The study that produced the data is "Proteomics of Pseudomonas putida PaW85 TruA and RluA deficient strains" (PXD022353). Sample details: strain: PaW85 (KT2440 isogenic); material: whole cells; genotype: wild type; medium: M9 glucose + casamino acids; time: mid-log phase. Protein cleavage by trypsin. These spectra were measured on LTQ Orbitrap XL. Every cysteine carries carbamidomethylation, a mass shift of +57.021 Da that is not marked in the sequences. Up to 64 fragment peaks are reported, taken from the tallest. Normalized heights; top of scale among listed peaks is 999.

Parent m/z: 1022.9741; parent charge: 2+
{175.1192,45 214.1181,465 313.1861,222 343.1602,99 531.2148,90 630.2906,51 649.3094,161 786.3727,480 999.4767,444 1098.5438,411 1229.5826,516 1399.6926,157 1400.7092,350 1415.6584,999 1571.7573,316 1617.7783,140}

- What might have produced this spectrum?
  #1 AAAEMGVWMVNVHCSGGLR (confidence 99%)

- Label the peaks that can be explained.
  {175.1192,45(y1) 214.1181,465(b3) 313.1861,222(internal VNV) 343.1602,99(b4) 531.2148,90(b6) 630.2906,51(b7) 649.3094,161(y6) 786.3727,480(y7) 999.4767,444(y9) 1098.5438,411(y10) 1229.5826,516(y11) 1399.6926,157(unassigned) 1400.7092,350(unassigned) 1415.6584,999(y12) 1571.7573,316(y14) 1617.7783,140(unassigned)}